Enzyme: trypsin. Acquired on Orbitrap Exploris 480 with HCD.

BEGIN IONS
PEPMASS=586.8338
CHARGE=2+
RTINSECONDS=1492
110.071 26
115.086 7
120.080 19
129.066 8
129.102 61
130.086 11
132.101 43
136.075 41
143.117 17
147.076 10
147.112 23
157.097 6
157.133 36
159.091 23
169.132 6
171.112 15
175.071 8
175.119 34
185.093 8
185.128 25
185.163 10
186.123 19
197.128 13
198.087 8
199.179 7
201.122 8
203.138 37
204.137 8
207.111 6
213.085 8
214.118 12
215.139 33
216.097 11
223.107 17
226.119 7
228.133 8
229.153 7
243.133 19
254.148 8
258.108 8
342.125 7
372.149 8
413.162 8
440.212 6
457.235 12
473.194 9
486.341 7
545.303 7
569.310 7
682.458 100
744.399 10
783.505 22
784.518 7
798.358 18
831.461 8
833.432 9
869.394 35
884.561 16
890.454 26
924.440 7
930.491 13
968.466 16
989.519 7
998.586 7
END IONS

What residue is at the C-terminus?
Arginine, R.

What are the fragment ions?
175.119  y1+ +R
486.341  y4+ +VVL
682.458  y6+ +PV
783.505  y7+ +T
884.561  y8+ +T
998.586  y9+ +N
175.071  b2+ +SS
372.149  b4-H2O+
473.194  b5-H2O+
147.076  a2+

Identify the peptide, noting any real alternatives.
SSNTTPVVVLR (99%)

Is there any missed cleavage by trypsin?
No, none.

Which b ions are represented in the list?
b2.

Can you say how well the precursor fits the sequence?
A theoretical m/z of 586.8353 puts the error at -2.6 ppm.

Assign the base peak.
The identity of the m/z 682.458 peak is y6+: the last 6 residues (PVVVLR), charge 1+.